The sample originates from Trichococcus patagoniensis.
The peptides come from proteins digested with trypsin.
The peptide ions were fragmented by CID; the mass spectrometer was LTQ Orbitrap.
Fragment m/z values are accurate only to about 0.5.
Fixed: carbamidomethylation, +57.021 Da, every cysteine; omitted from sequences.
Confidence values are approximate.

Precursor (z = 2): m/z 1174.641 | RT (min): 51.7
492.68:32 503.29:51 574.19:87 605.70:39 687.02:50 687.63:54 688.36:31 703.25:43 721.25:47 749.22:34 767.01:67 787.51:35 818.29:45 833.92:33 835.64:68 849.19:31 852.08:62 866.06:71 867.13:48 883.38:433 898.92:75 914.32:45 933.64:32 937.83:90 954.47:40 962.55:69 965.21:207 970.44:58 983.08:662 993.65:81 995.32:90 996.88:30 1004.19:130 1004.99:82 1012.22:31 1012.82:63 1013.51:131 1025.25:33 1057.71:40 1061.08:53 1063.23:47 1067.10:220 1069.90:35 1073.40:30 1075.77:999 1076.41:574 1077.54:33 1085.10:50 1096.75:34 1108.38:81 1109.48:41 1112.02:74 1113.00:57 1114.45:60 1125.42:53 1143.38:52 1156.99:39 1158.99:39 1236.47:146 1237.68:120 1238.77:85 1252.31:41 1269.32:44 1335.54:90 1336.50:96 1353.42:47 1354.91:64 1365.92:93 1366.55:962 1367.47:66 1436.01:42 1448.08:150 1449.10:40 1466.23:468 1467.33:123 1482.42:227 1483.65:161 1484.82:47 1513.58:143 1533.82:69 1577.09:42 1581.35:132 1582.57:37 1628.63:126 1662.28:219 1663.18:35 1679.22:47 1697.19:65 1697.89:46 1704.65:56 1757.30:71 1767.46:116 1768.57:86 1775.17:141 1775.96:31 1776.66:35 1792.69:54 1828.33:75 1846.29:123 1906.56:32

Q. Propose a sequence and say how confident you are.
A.
- VVPEGVADVFVKLESFNAGGSVK (very strong, 99%)

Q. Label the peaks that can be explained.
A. 767.01 b8; 995.32 y10 or b10-18; 1013.51 b10; 1075.77 y21(2+); 1108.38 y11; 1109.48 y11 M+1; 1236.47 y12; 1335.54 y13 or b13-18; 1336.50 b13-17; 1353.42 b13; 1482.42 y14 or b14; 1767.46 y17; 1768.57 y17 M+1

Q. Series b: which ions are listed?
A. b8, b10 and b13.

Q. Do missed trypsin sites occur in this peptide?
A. No cut occurred after K12, so the count is 1.

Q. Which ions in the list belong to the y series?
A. y11, y12, y17 and y21.

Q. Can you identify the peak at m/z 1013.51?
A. m/z 1013.51 represents b10, namely the first 10 residues (VVPEGVADVF), charge 1+.